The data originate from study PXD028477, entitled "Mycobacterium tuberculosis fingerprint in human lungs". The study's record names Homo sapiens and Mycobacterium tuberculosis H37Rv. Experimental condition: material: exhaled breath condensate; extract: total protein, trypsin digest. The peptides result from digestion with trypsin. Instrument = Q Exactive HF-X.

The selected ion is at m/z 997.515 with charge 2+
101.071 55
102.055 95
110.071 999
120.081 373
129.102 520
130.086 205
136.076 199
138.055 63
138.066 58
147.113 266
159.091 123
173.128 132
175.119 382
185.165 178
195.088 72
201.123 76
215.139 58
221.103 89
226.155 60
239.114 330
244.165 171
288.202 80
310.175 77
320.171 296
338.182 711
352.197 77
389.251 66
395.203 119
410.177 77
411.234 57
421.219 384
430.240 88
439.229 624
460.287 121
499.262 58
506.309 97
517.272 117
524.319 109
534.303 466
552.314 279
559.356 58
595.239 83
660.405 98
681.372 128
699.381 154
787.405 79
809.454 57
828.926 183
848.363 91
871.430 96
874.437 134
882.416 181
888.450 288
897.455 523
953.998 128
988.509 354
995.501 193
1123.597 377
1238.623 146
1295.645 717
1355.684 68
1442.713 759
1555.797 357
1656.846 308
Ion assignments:
  175.119 y1 +R
  288.202 y2 +L
  389.251 y3 +T
  460.287 y4 +A
  559.356 y5 +V
  660.405 y6 +T
  882.416 y7 +C(cys)
  995.501 y8 +L
  1123.597 y9 +K
  1238.623 y10 +D
  1295.645 y11 +G
  1442.713 y12 +F
  1555.797 y13 +L
  1656.846 y14 +T
  828.926 y14++
  897.455 y15++ +H
  953.998 y16++ +L
  201.123 b2 +SL
  338.182 b3 +H
  439.229 b4 +T
  552.314 b5 +L
  699.381 b6 +F
  871.430 b8 +GD
  888.450 y15-H2O++
  320.171 b3-H2O
  421.219 b4-H2O
  534.303 b5-H2O
  681.372 b6-H2O
  173.128 a2
  411.234 a4
  524.319 a5
  988.509 parent-H2O++
  215.139 internal TL
  221.103 internal HT-H2O
  239.114 internal HT
  352.197 internal LHT
  110.071 imm. H
  120.081 imm. F
Leading candidate: SLHTLFGDKLC(cys)TVATLR
Probability correct: 90%
PTMs: cysteinylation on C11 | Elemental formula: C86H144N24O26S2 | Theoretical neutral mass: 1993.0125 Da | Intensity explained: 77% | Species: Homo sapiens | Measured neutral mass: 1993.015 Da | Order taken from the database: none